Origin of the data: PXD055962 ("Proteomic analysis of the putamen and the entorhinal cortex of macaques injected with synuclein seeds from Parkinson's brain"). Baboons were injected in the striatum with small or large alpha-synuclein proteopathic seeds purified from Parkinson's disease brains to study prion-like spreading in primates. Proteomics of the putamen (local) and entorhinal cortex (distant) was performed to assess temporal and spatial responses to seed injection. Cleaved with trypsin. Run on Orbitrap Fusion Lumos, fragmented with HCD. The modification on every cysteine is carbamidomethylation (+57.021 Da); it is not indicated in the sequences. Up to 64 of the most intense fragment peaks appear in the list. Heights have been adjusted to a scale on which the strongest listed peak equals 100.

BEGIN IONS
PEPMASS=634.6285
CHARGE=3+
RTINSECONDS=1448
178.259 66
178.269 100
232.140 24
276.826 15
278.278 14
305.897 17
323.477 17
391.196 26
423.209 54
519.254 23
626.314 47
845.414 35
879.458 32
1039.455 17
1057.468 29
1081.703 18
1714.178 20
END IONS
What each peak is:
y2 232.140
y5 519.254
y8 845.414
y8^2 423.209
b9 1057.468
b9-H2O 1039.455
Suggested sequence: ATQQQHDFTPTQTADGR
Assignment confidence: 60%
Neutral mass: 1900.864 Da